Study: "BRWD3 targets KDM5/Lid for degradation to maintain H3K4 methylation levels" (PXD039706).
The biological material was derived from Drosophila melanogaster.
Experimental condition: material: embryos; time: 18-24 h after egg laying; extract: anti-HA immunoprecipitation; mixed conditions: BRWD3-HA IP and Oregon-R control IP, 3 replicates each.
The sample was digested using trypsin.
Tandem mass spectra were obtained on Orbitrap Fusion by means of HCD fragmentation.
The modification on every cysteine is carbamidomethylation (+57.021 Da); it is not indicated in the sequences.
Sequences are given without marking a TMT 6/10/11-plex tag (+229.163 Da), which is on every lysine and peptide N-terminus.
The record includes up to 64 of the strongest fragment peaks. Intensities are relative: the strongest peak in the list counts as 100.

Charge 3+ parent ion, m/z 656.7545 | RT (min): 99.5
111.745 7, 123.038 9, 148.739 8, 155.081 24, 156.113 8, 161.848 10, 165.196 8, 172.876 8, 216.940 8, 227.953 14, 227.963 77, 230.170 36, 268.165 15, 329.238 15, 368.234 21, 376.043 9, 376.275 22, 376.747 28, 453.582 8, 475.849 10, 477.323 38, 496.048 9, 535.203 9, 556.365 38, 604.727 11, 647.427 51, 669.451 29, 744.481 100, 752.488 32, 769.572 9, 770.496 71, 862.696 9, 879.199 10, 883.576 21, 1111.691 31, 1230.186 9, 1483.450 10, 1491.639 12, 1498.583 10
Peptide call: VLNLTLIDLPGLTK (0.99)
Chemical formula: C86[13C]8H164N18[15N]2O24
Precursor error: -1.0 ppm
Share of listed intensity explained: 61%
Backbone bonds with an ion: 10 of 13
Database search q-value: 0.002
Measured neutral mass: 1967.242 Da
Cleavage: one end was not made by the enzyme
Stretches of unproven order: L2-N3, I7-D8, G11-L12
Identified fragments:
376.28,y1
477.32,y2
647.43,y4
744.48,y5
329.24,b1
556.37,b3
669.45,b4
770.50,b5
883.58,b6
1111.69,b8
752.49,b5-H2O
155.08,int. PG
268.17,int. LPG
230.17,intact tag